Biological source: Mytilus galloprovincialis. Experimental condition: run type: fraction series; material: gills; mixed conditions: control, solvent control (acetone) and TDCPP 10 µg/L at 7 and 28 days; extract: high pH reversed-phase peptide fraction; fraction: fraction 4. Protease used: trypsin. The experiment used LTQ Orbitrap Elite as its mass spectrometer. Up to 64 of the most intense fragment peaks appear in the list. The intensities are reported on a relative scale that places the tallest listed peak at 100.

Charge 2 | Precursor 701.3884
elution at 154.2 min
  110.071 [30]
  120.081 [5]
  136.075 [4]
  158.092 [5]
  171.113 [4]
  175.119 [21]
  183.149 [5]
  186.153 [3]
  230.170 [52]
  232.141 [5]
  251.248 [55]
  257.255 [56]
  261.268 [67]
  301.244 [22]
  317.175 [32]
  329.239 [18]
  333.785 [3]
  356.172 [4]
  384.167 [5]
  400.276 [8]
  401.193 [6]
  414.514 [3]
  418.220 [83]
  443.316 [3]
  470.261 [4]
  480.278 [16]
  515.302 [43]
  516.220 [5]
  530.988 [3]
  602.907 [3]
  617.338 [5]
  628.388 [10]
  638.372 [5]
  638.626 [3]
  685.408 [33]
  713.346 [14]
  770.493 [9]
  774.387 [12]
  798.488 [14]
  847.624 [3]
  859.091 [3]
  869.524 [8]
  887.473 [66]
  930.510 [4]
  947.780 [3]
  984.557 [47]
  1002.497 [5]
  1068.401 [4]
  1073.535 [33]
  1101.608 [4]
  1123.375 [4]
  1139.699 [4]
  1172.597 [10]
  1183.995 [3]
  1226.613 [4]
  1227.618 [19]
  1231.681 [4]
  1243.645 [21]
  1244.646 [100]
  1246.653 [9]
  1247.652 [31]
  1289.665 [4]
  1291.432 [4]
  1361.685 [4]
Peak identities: 175.119 = y1 +R, 232.141 = y2 +G, 418.220 = y3 +W, 774.387 = y7, 887.473 = y8 +I, 1002.497 = y9 +D, 1073.535 = y10 +A, 329.239 = b1 +(+229.16)-V, 400.276 = b2 +A, 515.302 = b3 +D, 628.388 = b4 +I, 685.408 = b5 +G, 798.488 = b6 +L, 869.524 = b7 +A, 984.557 = b8 +D, 158.092 = y1-NH3, 401.193 = y3-NH3, 516.220 = y4-NH3, 301.244 = a1, 770.493 = a6, 171.113 = int IG, 230.170 = cleaved tag
Rank 1: (+229.16)-VADIGLADWGR [99%]
Mods: a TMT 6/10/11-plex tag on the N-terminus | Molecular formula: C60[13C]4H101N16[15N]O18 | Calculated monoisotopic mass: 1400.7615 Da | Mass error: +0.5 ppm | Intensity explained: 47% | Source protein: Adenosylhomocysteinase (MGAL_10B091492, A0A8B6DSL8) | Taxon: Mytilus galloprovincialis | Precursor neutral mass: 1400.762 Da | Residues whose order the peaks leave open: none